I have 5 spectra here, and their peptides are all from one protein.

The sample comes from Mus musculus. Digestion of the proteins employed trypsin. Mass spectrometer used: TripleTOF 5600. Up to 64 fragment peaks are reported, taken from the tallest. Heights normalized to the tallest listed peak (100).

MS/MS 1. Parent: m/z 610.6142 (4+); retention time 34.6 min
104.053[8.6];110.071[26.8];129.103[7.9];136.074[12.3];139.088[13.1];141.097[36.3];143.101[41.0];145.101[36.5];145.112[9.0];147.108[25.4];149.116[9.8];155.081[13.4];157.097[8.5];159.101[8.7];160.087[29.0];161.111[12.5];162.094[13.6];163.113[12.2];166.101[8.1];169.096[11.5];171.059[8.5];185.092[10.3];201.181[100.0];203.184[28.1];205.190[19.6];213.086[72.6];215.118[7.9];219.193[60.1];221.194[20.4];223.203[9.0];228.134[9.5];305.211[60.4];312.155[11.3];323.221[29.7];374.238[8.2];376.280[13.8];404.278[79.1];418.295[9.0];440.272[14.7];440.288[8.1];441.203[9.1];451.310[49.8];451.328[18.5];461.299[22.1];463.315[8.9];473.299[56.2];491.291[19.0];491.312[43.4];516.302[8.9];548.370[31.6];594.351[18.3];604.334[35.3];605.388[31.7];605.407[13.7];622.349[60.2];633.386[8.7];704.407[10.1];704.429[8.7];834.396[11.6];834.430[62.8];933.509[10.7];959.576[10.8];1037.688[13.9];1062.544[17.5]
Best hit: (itraq8)-VSMPDVELNLK(itraq8)GPK(itraq8) (very high, 99%)
Fragment matches: {"404.278": "b1", "834.430": "b5", "305.211": "tag ion", "622.349": "b3", "473.299": "b2-H2O", "451.310": "y1", "491.312": "b2", "604.334": "b3-H2O", "605.388": "y3", "548.370": "y2", "594.351": "a3", "1062.544": "b7", "1037.688": "y4", "376.280": "a1", "312.155": "int. PDV", "933.509": "b6", "463.315": "a2", "104.053": "imm(M)"}

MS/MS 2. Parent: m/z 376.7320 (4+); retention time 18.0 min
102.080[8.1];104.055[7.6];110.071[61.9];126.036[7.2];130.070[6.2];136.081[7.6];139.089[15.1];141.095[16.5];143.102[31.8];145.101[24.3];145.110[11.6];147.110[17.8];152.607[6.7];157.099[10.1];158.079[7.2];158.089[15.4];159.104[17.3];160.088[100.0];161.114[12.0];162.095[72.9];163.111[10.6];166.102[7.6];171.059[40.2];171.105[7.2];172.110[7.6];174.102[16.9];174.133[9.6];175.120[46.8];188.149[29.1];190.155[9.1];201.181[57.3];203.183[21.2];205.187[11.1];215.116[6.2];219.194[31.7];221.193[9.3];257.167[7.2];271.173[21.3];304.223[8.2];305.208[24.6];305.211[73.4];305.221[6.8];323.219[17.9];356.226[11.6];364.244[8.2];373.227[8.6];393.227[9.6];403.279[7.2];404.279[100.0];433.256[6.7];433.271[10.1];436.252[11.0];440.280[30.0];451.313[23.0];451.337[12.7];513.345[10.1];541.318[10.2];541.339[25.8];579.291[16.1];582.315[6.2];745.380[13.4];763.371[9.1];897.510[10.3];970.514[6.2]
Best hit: (itraq8)-VHIGADGVK(itraq8) (very high, 98%)
Fragment matches: {"404.279": "b1", "305.211": "tag ion", "110.071": "imm(H)", "541.339": "b2", "451.313": "y1", "271.173": "b2(2+)", "356.226": "b4(2+)", "897.510": "b6", "513.345": "a2"}

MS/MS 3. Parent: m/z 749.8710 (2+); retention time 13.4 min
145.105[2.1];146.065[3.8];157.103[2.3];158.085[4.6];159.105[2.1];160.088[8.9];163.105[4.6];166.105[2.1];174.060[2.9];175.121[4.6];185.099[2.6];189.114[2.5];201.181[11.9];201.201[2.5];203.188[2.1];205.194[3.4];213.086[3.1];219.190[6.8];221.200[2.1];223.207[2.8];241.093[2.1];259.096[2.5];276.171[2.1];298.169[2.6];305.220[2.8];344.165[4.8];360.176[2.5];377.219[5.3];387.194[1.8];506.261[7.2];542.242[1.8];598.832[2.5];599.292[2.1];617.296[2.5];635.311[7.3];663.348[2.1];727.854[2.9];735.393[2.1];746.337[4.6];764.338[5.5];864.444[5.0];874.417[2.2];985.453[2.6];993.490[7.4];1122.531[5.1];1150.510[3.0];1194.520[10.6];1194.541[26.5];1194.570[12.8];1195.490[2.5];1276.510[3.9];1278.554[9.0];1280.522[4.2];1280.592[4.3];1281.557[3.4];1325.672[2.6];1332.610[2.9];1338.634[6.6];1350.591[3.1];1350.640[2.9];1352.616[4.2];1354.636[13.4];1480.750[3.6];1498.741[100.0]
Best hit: (ac)-MEK(itraq8)EEETTR (very high, 99%)
Fragment matches: {"1498.741": "prec", "993.490": "b5", "635.311": "y5", "506.261": "y4", "764.338": "y6", "377.219": "y3", "1122.531": "b6", "864.444": "b4", "175.121": "y1", "746.337": "y6-H2O", "146.065": "a1", "174.060": "b1", "1325.672": "y8", "598.832": "y7(2+)", "617.296": "y5-H2O", "276.171": "y2", "663.348": "y8(2+)", "735.393": "b3"}

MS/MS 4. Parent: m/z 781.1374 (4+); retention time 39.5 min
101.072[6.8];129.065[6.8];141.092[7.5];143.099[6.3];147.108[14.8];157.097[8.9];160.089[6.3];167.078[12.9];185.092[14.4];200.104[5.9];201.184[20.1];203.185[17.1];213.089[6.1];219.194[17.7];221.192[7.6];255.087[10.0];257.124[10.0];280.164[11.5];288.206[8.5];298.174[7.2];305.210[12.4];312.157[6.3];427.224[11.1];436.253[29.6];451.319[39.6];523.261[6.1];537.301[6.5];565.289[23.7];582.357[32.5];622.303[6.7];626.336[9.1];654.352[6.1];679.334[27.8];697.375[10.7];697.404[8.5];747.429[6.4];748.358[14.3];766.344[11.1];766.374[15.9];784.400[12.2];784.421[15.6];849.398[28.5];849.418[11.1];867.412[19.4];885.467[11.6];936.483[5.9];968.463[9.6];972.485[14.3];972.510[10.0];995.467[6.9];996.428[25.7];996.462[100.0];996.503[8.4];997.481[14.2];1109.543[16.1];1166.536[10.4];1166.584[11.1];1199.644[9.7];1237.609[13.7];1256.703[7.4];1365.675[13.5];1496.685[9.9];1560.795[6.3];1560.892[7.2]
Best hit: (itraq8)-MEGGSTEIGAQMPSLEGGLSTSDMK(itraq8) (very high, 99%)
Fragment matches: {"996.462": "b7", "451.319": "y1", "582.357": "y2", "436.253": "b1", "679.334": "b4", "565.289": "b2", "867.412": "b6", "1109.543": "b8", "766.374": "b5", "784.421": "y4", "185.092": "int. PS", "748.358": "b5-H2O", "972.485": "y6", "1237.609": "b10", "1365.675": "b11", "885.467": "y5", "280.164": "int. PSL-H2O", "849.418": "b6-H2O", "1166.584": "b9", "697.375": "y3", "257.124": "int. GAQ", "1496.685": "b12", "1199.644": "y9", "968.463": "a7", "157.097": "int. PS-CO", "298.174": "int. PSL", "129.065": "int. GA", "101.072": "imm(Q)", "537.301": "a2", "200.104": "int. AQ"}

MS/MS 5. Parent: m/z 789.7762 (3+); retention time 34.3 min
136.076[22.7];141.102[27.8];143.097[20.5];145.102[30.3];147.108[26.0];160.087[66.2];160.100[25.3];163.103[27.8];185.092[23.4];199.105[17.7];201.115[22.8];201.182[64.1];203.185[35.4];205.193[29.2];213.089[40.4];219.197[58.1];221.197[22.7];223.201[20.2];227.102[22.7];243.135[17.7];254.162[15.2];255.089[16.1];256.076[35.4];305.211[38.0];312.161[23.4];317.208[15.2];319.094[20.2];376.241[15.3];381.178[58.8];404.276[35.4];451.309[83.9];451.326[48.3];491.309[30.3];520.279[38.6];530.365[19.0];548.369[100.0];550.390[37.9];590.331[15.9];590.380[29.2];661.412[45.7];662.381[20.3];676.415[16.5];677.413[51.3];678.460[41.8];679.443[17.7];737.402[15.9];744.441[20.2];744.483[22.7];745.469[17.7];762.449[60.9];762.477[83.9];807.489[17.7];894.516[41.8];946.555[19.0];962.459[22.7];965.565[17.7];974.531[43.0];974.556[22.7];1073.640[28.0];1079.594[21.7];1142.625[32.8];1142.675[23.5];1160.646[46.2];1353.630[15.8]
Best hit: (itraq8)-VSVATPDVSLEASEGAVK(itraq8) (very high, 99%)
Fragment matches: {"762.477": "b5", "451.326": "y1", "1160.646": "b9", "661.412": "b4", "894.516": "y6", "305.211": "tag ion", "550.390": "y2", "404.276": "b1", "1142.625": "b9-H2O", "491.309": "b2", "590.380": "b3", "974.556": "b7", "744.441": "b5-H2O", "946.555": "a7", "807.489": "y5", "965.565": "y7"}

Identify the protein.
AHNAK nucleoprotein (Ahnak, E9Q616).